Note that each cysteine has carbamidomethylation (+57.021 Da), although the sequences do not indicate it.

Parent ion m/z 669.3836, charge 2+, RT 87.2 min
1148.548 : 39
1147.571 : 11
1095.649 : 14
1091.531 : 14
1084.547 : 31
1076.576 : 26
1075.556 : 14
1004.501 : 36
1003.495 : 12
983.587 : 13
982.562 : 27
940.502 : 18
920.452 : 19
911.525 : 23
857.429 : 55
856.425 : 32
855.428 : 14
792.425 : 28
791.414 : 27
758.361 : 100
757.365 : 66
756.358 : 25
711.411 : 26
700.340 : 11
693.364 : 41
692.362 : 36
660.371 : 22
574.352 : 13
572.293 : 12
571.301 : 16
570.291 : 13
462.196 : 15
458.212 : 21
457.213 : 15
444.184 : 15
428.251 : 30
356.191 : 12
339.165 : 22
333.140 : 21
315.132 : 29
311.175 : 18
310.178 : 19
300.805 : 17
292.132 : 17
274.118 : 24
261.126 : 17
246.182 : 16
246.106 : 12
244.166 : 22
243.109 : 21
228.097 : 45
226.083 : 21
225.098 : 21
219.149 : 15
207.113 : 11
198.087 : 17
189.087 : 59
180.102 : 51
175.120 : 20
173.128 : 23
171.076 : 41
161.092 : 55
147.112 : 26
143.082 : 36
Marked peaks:
y1 +K	147.112
y2 +V	246.182
y5 +SLQ	574.352
y6 +H	711.411
y8 +SI	911.525
y9 +A	982.562
y10 +L	1095.649
b2 +QN	243.109
b3 +L	356.191
b2-H2O	225.098
b2-NH3	226.083
b3-NH3	339.165
b10-NH3	1075.556
prec-H2O++	660.371
Interpretation: QNLASIHSLQVK
Match confidence: 0.99
Modified residues: none; Monoisotopic mass: 1336.7463 Da; Precursor error: +4.7 ppm; Cleavages seen: 7 of 11; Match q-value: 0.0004; Protein: Glycine N-acyltransferase (Glyat, Q5PQT3); Protein positions: 116-127; Protein's organism: Rattus norvegicus; Cleavage: one end was not made by the enzyme; Order not fixed by the main ion series: Q1-N2, S5-I6, S8-Q10

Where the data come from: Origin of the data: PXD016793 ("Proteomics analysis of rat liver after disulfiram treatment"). This one is from Rattus norvegicus. Peptides were produced with trypsin as the protease. Fragmentation: HCD; instrument: Q Exactive.